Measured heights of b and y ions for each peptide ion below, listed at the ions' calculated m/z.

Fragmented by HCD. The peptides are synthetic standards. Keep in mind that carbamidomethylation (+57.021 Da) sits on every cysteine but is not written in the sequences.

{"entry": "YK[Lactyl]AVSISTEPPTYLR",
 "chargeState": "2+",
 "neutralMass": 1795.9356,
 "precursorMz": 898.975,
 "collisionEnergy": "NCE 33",
 "mz": [175.119, 288.203, 364.187, 435.224, 451.266, 534.292, 552.314, 621.324, 649.367, 746.420, 875.462, 976.510, 1063.542, 1176.626, 1245.636, 1263.658, 1362.726, 1433.763],
 "h": [0.10, 0.03, 0.61, 0.70, 0.03, 0.08, 0.06, 0.03, 0.05, 1.00, 0.09, 0.17, 0.61, 0.26, 0.06, 0.73, 0.29, 0.49],
 "ann": ["y1", "y2", "b2", "b3", "y3", "b4", "y4", "b5", "y5", "y6", "y7", "y8", "y9", "y10", "b11", "y11", "y12", "y13"]}

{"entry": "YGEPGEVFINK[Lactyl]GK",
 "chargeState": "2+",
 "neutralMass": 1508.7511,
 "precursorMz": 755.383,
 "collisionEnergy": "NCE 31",
 "mz": [147.113, 204.134, 221.092, 350.135, 389.727, 404.250, 447.187, 504.209, 518.293, 532.293, 580.819, 631.377, 633.251, 645.340, 682.330, 732.320, 778.446, 877.514, 879.388, 1006.557, 1063.578, 1160.631, 1289.674, 1306.631, 1346.695],
 "h": [0.18, 0.21, 1.00, 0.33, 0.01, 0.23, 0.05, 0.05, 0.56, 0.01, 1.00, 0.42, 0.07, 0.01, 0.01, 0.04, 0.78, 0.43, 0.02, 0.14, 0.30, 0.54, 0.01, 0.01, 0.04],
 "ann": ["y1", "y2", "b2", "b3", "y6++", "y3", "b4", "b5", "y4", "y9++", "y10++", "y5", "b6", "y11++", "b12++", "b7", "y6", "y7", "b8", "y8", "y9", "y10", "y11", "b11", "y12"]}

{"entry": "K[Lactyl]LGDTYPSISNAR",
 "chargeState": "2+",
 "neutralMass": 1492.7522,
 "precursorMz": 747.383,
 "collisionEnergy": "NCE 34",
 "mz": [175.119, 246.156, 314.207, 360.199, 371.229, 372.704, 447.231, 486.256, 560.315, 587.304, 647.347, 744.400, 750.367, 907.463, 934.452, 1008.511, 1123.538, 1180.559, 1293.643],
 "h": [0.15, 0.03, 0.14, 0.02, 0.10, 0.03, 0.13, 0.07, 0.04, 0.03, 0.06, 0.96, 0.01, 0.27, 0.01, 0.42, 0.13, 1.00, 0.18],
 "ann": ["y1", "y2", "b2", "y3", "b3", "y7++", "y4", "b4", "y5", "b5", "y6", "y7", "b6", "y8", "b8", "y9", "y10", "y11", "y12"]}

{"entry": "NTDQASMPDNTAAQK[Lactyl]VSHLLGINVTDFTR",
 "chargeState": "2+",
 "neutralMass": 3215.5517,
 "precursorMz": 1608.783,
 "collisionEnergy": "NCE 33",
 "mz": [175.119, 216.098, 423.235, 530.221, 538.262, 617.253, 639.310, 738.378, 852.421, 965.505, 1022.527, 1135.611, 1248.695, 1385.754, 1472.786],
 "h": [0.39, 0.32, 0.77, 0.21, 0.21, 0.19, 0.24, 0.20, 0.55, 0.19, 1.00, 0.61, 0.47, 0.30, 0.38],
 "ann": ["y1", "b2", "y3", "b5", "y4", "b6", "y5", "y6", "y7", "y8", "y9", "y10", "y11", "y12", "y13"]}

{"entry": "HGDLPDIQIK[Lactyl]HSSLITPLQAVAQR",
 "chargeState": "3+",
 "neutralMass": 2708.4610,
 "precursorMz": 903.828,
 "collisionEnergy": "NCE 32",
 "mz": [175.119, 195.088, 310.115, 318.143, 374.215, 374.685, 423.199, 441.761, 473.283, 492.285, 544.320, 595.314, 635.278, 663.844, 692.401, 707.360, 760.931, 785.463, 807.418, 860.989, 863.960, 876.421, 882.516, 914.484, 983.563, 989.505, 1019.552, 1038.102, 1096.647, 1144.142, 1189.621, 1200.684, 1209.731, 1296.763, 1383.795, 1520.854],
 "h": [1.00, 0.37, 0.31, 0.04, 0.02, 0.02, 0.32, 0.01, 0.08, 0.15, 0.20, 0.11, 0.33, 0.13, 0.06, 0.52, 0.33, 0.02, 0.22, 0.06, 0.17, 0.36, 0.61, 0.05, 0.48, 0.30, 0.02, 0.07, 0.22, 0.04, 0.14, 0.12, 0.25, 0.16, 0.21, 0.10],
 "ann": ["y1", "b2", "b3", "b6++", "y3", "b7++", "b4", "y8++", "y4", "y9++", "y5", "b10++", "b6", "b11++", "y13++", "b12++", "y14++", "y7", "b14++", "y15++", "b15++", "b8", "y8", "b16++", "y9", "b9", "b18++", "y18++", "y10", "y20++", "b10", "y21++", "y11", "y12", "y13", "y14"]}